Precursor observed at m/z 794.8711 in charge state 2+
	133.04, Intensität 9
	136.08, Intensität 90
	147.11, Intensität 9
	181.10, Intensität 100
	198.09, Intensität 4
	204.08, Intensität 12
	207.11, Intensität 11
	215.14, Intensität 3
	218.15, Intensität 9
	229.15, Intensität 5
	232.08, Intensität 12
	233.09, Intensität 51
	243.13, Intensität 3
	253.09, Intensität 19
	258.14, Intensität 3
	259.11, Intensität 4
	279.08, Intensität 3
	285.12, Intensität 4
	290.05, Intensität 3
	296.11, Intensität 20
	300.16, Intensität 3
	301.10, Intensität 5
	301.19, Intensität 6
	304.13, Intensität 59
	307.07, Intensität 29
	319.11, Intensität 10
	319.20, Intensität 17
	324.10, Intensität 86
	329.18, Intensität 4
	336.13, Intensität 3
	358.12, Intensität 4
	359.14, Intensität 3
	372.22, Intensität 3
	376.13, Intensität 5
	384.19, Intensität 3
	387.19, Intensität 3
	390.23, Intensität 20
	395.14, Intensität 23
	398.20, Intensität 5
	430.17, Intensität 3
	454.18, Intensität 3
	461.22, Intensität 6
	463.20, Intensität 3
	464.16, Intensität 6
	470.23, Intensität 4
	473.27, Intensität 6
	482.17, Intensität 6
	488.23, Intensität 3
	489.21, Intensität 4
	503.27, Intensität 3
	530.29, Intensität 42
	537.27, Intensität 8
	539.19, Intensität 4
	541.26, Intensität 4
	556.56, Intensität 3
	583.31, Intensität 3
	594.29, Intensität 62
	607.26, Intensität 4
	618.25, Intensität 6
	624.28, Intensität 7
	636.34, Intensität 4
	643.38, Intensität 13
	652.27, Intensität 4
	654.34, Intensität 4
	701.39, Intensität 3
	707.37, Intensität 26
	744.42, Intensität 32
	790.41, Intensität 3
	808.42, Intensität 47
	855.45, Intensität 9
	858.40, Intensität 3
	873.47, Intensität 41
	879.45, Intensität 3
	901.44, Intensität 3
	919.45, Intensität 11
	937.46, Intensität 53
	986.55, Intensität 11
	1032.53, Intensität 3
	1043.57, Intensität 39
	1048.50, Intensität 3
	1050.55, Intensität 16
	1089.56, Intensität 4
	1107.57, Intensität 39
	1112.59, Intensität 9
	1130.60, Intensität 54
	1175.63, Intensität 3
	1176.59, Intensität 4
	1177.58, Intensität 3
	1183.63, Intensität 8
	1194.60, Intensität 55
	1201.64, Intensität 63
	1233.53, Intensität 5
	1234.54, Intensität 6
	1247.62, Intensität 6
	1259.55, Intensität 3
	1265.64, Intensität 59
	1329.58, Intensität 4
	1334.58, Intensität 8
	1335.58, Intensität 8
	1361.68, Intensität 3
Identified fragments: y(1) 147.11, y(2) 218.15, y(3) 319.20, y(4) 390.23, y(5) 537.27, y(6) 594.29, y(7) 707.37, y(8) 808.42, y(9) 937.46, y(10) 1050.55, y(11) 1107.57, y(12) 1194.60, y(13) 1265.64, b(2) 324.10, b(3) 395.14, b(4) 482.17, b(5) 539.19, b(6) 652.27, y(3)-H2O 301.19, y(4)-H2O 372.22, y(5)-CH4SO 473.27, y(6)-CH4SO 530.29, y(7)-CH4SO 643.38, y(8)-CH4SO 744.42, y(8)-H2O 790.41, y(9)-CH4SO 873.47, y(9)-H2O 919.45, y(10)-CH4SO 986.55, y(11)-CH4SO 1043.57, y(11)-H2O 1089.56, y(12)-CH4SO 1130.60, y(12)-H2O 1176.59, y(12)-NH3 1177.58, y(13)-CH4SO 1201.64, y(13)-H2O 1247.62, y(14)-CH4SO 1361.68, b(4)-H2O 464.16, a(2) 296.11, a(4) 454.18, a(6) 624.28, int C[Carbamidomethyl]A-CO 204.08, int TI 215.14, int C[Carbamidomethyl]A 232.08, int LE 243.13, int SGL 258.14, int GLE 300.16, int C[Carbamidomethyl]AS-H2O 301.10, int C[Carbamidomethyl]AS 319.11, int ASGL 329.18, int C[Carbamidomethyl]ASG 376.13, int SGLE 387.19, C(cam) immonium 133.04, Y immonium 136.08
ID: YC[Carbamidomethyl]ASGLETIGM[Oxidation]ATAK
How sure: high
Mass error: +0.2 ppm | Share of listed intensity explained: 71% | Backbone bonds with an ion: 13 of 14 | Protein: acetyl-CoA C-acyltransferase (Fjoh_4755, A5FAL9) | Taxon: Flavobacterium johnsoniae | Observed mass: 1587.728 Da | Stretches of unproven order: Y1-C2

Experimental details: The biological source of the sample is Flavobacterium johnsoniae UW101. Sample conditions: strain: UW101; extract: SDS-PAGE gel bands, trypsin digest. For digestion, trypsin was used. The mass spectrometer used for acquisition was Orbitrap Fusion Lumos.